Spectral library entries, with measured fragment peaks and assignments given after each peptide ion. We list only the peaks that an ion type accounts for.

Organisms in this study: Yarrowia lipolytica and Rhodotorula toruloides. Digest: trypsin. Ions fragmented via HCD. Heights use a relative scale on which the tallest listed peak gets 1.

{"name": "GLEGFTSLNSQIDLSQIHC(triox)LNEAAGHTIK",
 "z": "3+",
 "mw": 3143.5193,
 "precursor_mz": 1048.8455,
 "x": [120.080, 143.117, 171.111, 300.152, 357.174, 361.244, 402.200, 555.325, 605.294, 626.360, 697.394, 787.396, 826.439, 835.401, 891.932, 940.482, 949.458, 1006.003, 1006.488, 1042.851, 1053.569, 1061.522, 1113.547, 1162.050, 1170.561, 1204.553, 1227.105, 1262.111, 1270.618, 1312.642, 1321.145, 1341.608, 1394.691, 1423.187, 1454.724, 1487.698],
 "RelativeIntensity": [0.083, 0.450, 0.262, 0.079, 0.109, 0.082, 0.139, 0.286, 0.101, 0.261, 0.246, 0.112, 0.121, 0.150, 0.081, 0.379, 0.239, 0.095, 0.098, 0.084, 0.142, 0.075, 0.254, 0.139, 0.548, 0.239, 0.374, 0.213, 0.572, 0.177, 1.000, 0.144, 0.177, 0.340, 0.103, 0.096],
 "ion": ["imm. F", "a2", "b2", "b3", "b4", "y3", "SLNS internal", "y5", "b6", "y6", "y7", "b8-H2O", "y8", "y15^2", "y16^2", "y9", "y17^2", "y18^2", "b10", "p-H2O^3", "y10", "y19-NH3^2", "y20^2", "y21-NH3^2", "y21^2", "y11", "y22^2", "y23-NH3^2", "y23^2", "y24-NH3^2", "y24^2", "y12", "y25^2", "y26^2", "y13", "y27^2"]}
Estimated probability: 90%

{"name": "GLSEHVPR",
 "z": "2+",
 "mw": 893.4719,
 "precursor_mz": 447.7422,
 "x": [110.071, 143.117, 171.112, 175.118, 189.086, 199.071, 201.124, 209.139, 217.081, 237.134, 240.134, 249.098, 254.653, 255.145, 258.144, 267.109, 272.171, 310.169, 319.174, 336.129, 348.168, 353.685, 354.140, 362.690, 366.179, 369.177, 371.240, 419.232, 438.737, 453.209, 496.251, 506.232, 508.299, 524.245, 595.319, 605.304, 619.333, 623.313, 637.342, 706.362, 707.342, 724.372],
 "RelativeIntensity": [0.148, 0.793, 0.197, 0.117, 0.043, 0.028, 0.011, 0.024, 0.062, 0.043, 0.090, 0.025, 0.433, 0.056, 0.088, 0.029, 0.616, 0.073, 0.098, 0.033, 0.012, 0.107, 0.094, 0.728, 0.019, 0.042, 0.410, 0.118, 0.183, 0.088, 0.100, 0.014, 0.628, 0.113, 0.072, 0.023, 0.028, 0.126, 0.238, 0.059, 0.021, 1.000],
 "ion": ["imm. H", "a2", "b2", "y1", "SE-CO internal", "SE-H2O internal", "LS internal", "HV-CO internal", "SE internal", "HV internal", "b3-H2O", "EH-H2O internal", "y4^2", "y2-NH3", "b3", "EH internal", "y2", "y5-H2O^2", "y5^2", "SEH-H2O internal", "EHV-H2O internal", "y6-H2O^2", "SEH internal", "y6^2", "EHV internal", "b4-H2O", "y3", "y7^2", "p-H2O^2", "SEHV internal", "a5", "b5-H2O", "y4", "b5", "a6", "b6-H2O", "y5-H2O", "b6", "y5", "y6-H2O", "y6-NH3", "y6"]}
Estimated probability: 99%

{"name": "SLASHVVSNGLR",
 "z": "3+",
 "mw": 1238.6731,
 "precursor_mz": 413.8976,
 "x": [110.070, 158.091, 173.127, 175.118, 197.102, 201.122, 207.086, 209.138, 225.097, 237.133, 278.123, 296.134, 324.166, 345.224, 395.202, 432.737, 441.250, 459.264, 475.758, 484.765, 496.249, 511.278, 511.773, 520.284, 529.273, 546.298, 576.825, 595.318, 627.356, 628.339, 645.366, 727.411, 744.434, 881.493],
 "RelativeIntensity": [0.182, 0.025, 1.000, 0.073, 0.013, 0.121, 0.012, 0.082, 0.105, 0.078, 0.099, 0.282, 0.039, 0.048, 0.134, 0.012, 0.291, 0.048, 0.018, 0.106, 0.024, 0.070, 0.019, 0.292, 0.020, 0.287, 0.034, 0.019, 0.021, 0.029, 0.688, 0.026, 0.512, 0.044],
 "ion": ["imm. H", "y1-NH3", "a2", "y1", "SH-CO internal", "b2", "SH-H2O internal", "HV-CO internal", "SH internal", "HV internal", "ASH-H2O internal", "ASH internal", "SHV internal", "y3", "ASHV internal", "y8-NH3^2", "y8^2", "y4", "y9-H2O^2", "y9^2", "b5", "y10-H2O^2", "y10-NH3^2", "y10^2", "y5-NH3", "y5", "y11^2", "b6", "y6-H2O", "y6-NH3", "y6", "y7-NH3", "y7", "y8"]}
Estimated probability: 99%

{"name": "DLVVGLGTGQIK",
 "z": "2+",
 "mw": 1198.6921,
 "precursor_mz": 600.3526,
 "x": [129.102, 130.086, 147.112, 157.097, 171.149, 199.144, 201.123, 213.160, 229.118, 256.164, 260.197, 328.186, 427.254, 436.763, 445.275, 484.277, 486.298, 546.323, 569.362, 585.335, 597.358, 603.345, 716.428, 755.432, 773.449, 854.503, 872.517, 971.582],
 "RelativeIntensity": [0.022, 0.031, 0.034, 0.013, 0.069, 0.055, 0.438, 0.013, 0.667, 0.029, 0.026, 0.506, 0.064, 0.033, 0.045, 0.062, 0.027, 0.066, 0.019, 0.019, 0.034, 0.357, 0.162, 0.036, 1.000, 0.033, 0.891, 0.158],
 "ion": ["y1-H2O", "y1-NH3", "y1", "VG internal", "VV-CO internal", "VV internal", "a2", "LV internal", "b2", "VVG internal", "y2", "b3", "b4", "y9^2", "y4", "b5", "y10^2", "y5", "a6", "y6-H2O", "b6", "y6", "y7", "b8", "y8", "y9-H2O", "y9", "y10"]}
Estimated probability: 99%

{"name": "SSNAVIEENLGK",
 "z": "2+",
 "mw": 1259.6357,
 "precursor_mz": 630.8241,
 "x": [129.101, 147.076, 147.112, 158.092, 175.071, 186.087, 187.107, 204.134, 261.119, 271.103, 273.119, 285.155, 289.114, 317.218, 332.156, 342.141, 343.124, 360.151, 372.187, 414.199, 431.263, 441.208, 442.196, 459.220, 486.217, 555.276, 560.303, 572.299, 671.339, 689.346, 784.420, 802.430, 901.499, 972.535, 1086.577],
 "RelativeIntensity": [0.034, 0.040, 0.036, 0.046, 0.041, 0.066, 0.033, 0.069, 0.021, 0.037, 0.041, 0.081, 0.114, 0.033, 0.068, 0.059, 0.030, 0.384, 0.018, 0.111, 0.049, 0.048, 0.054, 0.127, 0.026, 0.018, 0.093, 0.035, 0.026, 0.309, 0.026, 1.000, 0.518, 0.183, 0.080],
 "ion": ["y1-H2O", "a2", "y1", "NA-CO internal", "b2", "NA internal", "y2-NH3", "y2", "a3", "b3-H2O", "SNA internal", "NAV internal", "b3", "y3", "a4", "b4-H2O", "b4-NH3", "b4", "SNAV internal", "ENLG internal", "y4", "b5-H2O", "b5-NH3", "b5", "IEEN internal", "b6-NH3", "y5", "b6", "y6-H2O", "y6", "y7-H2O", "y7", "y8", "y9", "y10"]}
Estimated probability: 99%